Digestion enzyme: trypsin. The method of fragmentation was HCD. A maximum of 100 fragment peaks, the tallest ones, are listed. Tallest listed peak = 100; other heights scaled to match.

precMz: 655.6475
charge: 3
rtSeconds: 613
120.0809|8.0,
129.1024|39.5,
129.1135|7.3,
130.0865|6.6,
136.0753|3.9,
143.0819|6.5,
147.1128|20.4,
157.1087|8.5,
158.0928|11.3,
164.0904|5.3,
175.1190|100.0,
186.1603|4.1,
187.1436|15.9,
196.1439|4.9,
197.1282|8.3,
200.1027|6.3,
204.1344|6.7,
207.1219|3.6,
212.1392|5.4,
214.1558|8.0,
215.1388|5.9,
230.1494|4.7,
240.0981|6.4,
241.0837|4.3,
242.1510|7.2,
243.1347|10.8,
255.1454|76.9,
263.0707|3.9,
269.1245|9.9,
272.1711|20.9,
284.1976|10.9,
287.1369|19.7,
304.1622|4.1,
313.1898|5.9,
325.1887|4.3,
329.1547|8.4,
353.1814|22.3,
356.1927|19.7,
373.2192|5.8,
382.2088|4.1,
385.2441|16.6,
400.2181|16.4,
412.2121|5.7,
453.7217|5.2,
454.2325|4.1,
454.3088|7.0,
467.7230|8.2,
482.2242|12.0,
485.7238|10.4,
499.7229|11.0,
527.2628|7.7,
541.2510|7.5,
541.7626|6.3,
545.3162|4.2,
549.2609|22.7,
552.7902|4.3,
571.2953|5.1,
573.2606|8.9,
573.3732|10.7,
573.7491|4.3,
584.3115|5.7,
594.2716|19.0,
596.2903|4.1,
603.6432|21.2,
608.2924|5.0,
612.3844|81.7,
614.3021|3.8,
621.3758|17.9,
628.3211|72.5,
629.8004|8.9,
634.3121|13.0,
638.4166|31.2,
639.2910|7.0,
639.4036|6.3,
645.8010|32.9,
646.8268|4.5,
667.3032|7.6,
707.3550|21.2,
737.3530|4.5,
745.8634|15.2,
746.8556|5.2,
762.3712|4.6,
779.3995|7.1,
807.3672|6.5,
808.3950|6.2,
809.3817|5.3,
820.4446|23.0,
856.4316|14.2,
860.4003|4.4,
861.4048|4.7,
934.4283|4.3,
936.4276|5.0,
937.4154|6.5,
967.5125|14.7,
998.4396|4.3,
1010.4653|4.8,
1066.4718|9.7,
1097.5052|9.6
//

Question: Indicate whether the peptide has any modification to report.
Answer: Yes, oxidation on M4.

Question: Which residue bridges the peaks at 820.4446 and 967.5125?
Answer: Observed 147.0679, residue mass 147.0684, matched to phenylalanine (F).

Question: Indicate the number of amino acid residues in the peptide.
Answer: The peptide has 19 residues.

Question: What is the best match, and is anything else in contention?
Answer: AAGM(+15.99)KPDSSHFILGSSSEK, strong, 90%

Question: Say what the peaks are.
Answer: immonium F (120.0809), y1-18 (129.1024), y1-17 (130.0865), b2 (143.0819), y1 (147.1128), b3 (200.1027), b10^2 (499.7229), y10^2 (552.7902), b11^2 (573.2606), y6 (594.2716), y17^3 (608.2924), b12^2 (629.8004), y7 (707.3550), y14-17^2 (737.3530), y14^2 (745.8634), y8 (820.4446), y9 (967.5125), b10 (998.4396)